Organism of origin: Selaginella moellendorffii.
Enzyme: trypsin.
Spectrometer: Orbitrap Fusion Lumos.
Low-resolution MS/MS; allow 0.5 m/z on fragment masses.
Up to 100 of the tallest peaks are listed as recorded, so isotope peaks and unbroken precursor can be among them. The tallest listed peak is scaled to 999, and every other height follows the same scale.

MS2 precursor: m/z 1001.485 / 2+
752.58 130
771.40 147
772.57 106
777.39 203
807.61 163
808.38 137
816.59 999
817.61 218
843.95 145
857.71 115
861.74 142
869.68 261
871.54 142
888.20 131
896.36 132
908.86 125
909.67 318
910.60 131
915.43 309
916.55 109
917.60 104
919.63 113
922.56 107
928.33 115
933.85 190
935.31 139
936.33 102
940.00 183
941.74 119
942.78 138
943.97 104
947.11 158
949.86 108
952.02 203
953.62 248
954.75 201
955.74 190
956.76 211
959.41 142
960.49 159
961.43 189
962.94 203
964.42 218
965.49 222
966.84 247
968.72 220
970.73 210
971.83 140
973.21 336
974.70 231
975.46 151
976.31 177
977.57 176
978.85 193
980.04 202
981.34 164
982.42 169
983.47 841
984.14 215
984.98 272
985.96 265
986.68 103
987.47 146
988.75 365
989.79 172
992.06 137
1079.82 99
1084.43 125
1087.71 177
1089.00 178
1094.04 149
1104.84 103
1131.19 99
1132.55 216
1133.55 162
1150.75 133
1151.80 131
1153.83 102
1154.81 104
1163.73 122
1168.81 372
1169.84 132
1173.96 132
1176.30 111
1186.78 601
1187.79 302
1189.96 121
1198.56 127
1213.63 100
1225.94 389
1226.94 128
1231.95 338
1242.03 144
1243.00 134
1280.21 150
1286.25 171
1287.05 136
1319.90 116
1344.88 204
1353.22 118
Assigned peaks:
- 816.59: y8
- 915.43: y9
- 1231.95: y13
- 1344.88: y14
- 973.21: y19++
- 771.40: b7
- 1087.71: b11
- 1186.78: b12
- 817.61: y8 isotope
- 916.55: y9 isotope
- 1187.79: b12 isotope
Sequence: GWDEGILGGSDVPPM(ox)LTGGK, probability 90%
Monoisotopic mass: 2000.9513 Da
Intensity explained: 20%
Cleavages seen: 5 of 19